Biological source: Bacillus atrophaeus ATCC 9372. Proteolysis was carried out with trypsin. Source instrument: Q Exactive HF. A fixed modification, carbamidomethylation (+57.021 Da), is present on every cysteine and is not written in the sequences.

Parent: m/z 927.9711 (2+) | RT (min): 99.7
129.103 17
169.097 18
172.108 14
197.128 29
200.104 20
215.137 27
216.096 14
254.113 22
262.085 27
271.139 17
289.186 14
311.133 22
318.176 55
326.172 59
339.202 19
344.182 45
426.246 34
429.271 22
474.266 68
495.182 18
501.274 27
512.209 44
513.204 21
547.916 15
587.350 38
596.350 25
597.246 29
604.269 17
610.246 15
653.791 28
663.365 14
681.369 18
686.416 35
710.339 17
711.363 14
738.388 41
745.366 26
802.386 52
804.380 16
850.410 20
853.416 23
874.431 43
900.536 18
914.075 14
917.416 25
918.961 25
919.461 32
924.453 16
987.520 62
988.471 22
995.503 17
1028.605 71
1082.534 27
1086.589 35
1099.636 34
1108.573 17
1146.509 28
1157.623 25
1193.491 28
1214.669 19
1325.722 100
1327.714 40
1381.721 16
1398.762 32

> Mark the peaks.
129.103 y1-H2O | 172.108 a2 | 200.104 b2 | 216.096 AGS internal | 254.113 b3-NH3 | 271.139 b3 | 289.186 y3 | 311.133 b4-NH3 | 339.202 PAAV internal | 426.246 y4 | 512.209 b6-H2O | 596.350 y6 | 610.246 b7-NH3 | 663.365 y13(2+) | 850.410 b10-H2O | 874.431 y8 | 918.961 prec-H2O(2+) | 919.461 prec-NH3(2+) | 987.520 y9 | 1086.589 y10 | 1157.623 y11 | 1325.722 y13

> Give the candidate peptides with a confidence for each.
QAAGSDPAAVIYDAVHAAK
Posterior probability: 99%

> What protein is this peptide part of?
Signal recognition particle receptor FtsY (ftsY, A0ABM5LWI3), residues 181 to 199.

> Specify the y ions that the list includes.
y3, y4, y6, y8, y9, y10, y11 and y13.

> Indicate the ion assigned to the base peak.
The m/z 1325.722 peak is y13, meaning the last 13 residues (PAAVIYDAVHAAK), charge 1+.